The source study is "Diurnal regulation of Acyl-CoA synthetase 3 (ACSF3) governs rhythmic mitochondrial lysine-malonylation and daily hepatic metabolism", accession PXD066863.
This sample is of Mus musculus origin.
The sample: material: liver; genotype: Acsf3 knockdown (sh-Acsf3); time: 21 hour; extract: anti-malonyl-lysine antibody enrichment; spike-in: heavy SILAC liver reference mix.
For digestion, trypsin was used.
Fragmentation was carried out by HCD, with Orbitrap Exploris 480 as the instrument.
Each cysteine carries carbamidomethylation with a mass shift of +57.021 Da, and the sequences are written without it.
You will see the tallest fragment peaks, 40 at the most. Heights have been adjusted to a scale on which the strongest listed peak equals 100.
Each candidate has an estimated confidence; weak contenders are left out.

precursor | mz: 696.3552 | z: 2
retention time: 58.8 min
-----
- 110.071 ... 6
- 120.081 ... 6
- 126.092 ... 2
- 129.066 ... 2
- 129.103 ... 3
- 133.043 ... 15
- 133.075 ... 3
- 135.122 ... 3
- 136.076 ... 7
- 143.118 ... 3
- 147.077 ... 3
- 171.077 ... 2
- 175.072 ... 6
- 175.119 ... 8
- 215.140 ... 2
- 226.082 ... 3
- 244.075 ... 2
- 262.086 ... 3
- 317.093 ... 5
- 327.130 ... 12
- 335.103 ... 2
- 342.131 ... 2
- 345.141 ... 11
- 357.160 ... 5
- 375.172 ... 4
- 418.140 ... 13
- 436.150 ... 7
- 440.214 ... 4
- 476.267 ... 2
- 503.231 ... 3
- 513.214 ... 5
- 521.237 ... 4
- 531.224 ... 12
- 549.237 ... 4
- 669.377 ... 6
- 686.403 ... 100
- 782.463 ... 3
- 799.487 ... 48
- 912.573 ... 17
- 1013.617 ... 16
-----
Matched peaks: 133.043: imm C(cam) | 147.077: a2 | 175.072: b2 | 175.119: y1 | 317.093: b3-H2O | 335.103: b3 | 418.140: b4-H2O | 436.150: b4 | 503.231: y3-NH3 | 521.237: a5 | 531.224: b5-H2O | 549.237: b5
Suggested sequence: SSCTIIPLMK(mal)R
Estimated confidence: 99%
Modifications: malonylation on K10; Chemical formula: C58H102N16O19S2; Calculated mass: 1390.6949 Da; Error: +0.7 ppm; Matched intensity: 22%; Bonds covered: 5 of 10; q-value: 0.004; Source protein: Fatty acid synthase (Fasn, P19096); Residues: 777-787; Measured neutral mass: 1390.696 Da; Order not fixed by the main ion series: I6-K10